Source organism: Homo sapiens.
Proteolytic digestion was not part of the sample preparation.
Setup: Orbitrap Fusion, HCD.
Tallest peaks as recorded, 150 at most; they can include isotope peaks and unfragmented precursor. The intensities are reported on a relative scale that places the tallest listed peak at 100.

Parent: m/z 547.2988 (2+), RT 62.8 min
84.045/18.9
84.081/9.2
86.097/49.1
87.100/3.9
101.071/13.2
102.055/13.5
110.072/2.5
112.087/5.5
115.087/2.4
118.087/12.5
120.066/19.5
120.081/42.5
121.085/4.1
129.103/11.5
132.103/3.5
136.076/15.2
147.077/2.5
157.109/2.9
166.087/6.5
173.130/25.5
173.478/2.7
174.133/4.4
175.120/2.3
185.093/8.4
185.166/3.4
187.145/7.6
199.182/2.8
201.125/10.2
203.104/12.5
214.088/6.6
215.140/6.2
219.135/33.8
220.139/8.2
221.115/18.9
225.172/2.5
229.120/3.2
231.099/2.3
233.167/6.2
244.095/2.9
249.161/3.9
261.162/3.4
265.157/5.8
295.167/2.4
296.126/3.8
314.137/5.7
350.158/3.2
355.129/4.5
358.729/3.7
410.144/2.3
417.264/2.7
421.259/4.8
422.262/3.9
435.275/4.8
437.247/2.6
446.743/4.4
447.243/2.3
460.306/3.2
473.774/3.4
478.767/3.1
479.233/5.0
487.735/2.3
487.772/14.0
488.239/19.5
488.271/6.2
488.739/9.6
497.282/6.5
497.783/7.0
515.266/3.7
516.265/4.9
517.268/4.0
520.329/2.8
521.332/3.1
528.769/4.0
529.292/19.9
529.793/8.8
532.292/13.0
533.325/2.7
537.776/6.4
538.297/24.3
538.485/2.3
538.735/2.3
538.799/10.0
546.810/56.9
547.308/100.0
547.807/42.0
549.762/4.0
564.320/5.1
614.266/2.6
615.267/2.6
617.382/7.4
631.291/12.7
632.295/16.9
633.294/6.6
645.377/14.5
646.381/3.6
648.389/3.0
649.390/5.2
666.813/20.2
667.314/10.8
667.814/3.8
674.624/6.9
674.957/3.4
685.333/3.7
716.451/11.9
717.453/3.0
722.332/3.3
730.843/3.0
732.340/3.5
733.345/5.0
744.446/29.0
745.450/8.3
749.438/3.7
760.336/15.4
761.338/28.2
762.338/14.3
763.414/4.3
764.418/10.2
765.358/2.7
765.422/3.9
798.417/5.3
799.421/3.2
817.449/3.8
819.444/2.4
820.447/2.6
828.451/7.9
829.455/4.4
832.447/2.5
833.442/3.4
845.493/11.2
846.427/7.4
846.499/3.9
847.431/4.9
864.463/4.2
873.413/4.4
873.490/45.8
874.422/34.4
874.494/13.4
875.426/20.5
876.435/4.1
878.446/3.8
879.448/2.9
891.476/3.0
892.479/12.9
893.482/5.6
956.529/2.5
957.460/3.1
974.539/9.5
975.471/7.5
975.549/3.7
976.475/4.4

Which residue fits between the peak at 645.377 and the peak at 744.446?
The gap comes to 99.069. The residue that fits is valine (V), residue mass 99.068.

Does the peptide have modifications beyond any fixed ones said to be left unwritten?
None.

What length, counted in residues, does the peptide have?
A total of 9 residues.

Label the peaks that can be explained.
120.066 (y1), 221.115 (y2), 350.158 (y3), 833.442 (y7), 261.162 (b2), 417.264 (b3), 532.292 (b4), 645.377 (b5), 744.446 (b6), 873.490 (b7), 437.247 (b7^2), 974.539 (b8), 487.772 (b8^2), 102.055 (y1-H2O), 203.104 (y2-H2O), 515.266 (b4-NH3), 956.529 (b8-H2O), 478.767 (b8-H2O^2), 233.167 (a2), 617.382 (a5), 716.451 (a6), 845.493 (a7), 538.297 (precursor-H2O^2), 84.045 (immonium E-H2O), 86.097 (immonium L/I), 112.087 (immonium R-NH3), 120.081 (immonium F), 87.100 (immonium L/I M+1), 121.085 (immonium F M+1), 488.271 (b8^2 M+1), 538.799 (precursor-H2O^2 M+1), 646.381 (b5 M+1), 717.453 (a6 M+1), 745.450 (b6 M+1), 846.499 (a7 M+1), 874.494 (b7 M+1), 975.549 (b8 M+1)

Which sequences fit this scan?
1. FLRDLVETT: firm
Likely also present: SLQDQVRFV, charge 2, m/z 546.30; its peaks: 118.087 (y1), 201.125 (b2), 265.157 (y2), 421.259 (y3), 520.329 (y4), 648.389 (y5), 763.414 (y6), 891.476 (y7)